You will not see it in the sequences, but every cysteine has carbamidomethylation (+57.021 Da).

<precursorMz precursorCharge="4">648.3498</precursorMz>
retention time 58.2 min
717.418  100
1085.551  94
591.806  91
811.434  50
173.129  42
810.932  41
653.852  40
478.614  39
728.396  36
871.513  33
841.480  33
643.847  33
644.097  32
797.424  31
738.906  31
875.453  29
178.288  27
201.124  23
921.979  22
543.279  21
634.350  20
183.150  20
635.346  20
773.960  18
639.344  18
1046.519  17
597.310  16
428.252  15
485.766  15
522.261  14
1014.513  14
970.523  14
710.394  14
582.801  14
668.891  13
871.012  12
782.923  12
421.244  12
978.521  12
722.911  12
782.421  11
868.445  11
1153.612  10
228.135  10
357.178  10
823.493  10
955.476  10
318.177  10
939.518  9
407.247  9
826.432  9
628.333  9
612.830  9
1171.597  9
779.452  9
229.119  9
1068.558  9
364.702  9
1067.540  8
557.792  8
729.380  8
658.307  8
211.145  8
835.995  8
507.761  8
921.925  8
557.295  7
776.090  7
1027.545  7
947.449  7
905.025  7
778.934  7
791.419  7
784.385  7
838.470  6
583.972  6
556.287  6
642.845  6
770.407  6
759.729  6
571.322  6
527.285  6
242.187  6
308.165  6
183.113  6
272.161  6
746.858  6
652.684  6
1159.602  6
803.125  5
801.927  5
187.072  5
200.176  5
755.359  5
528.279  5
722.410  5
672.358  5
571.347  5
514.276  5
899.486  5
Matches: no reliable match
Neutral mass: 2589.370 Da

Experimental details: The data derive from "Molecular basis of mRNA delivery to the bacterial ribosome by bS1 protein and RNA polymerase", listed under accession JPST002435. Taxonomy: Escherichia coli. Sample details: fraction: peptide SEC fraction 7. The sample was digested using trypsin. Instrument: Orbitrap Fusion Lumos, HCD.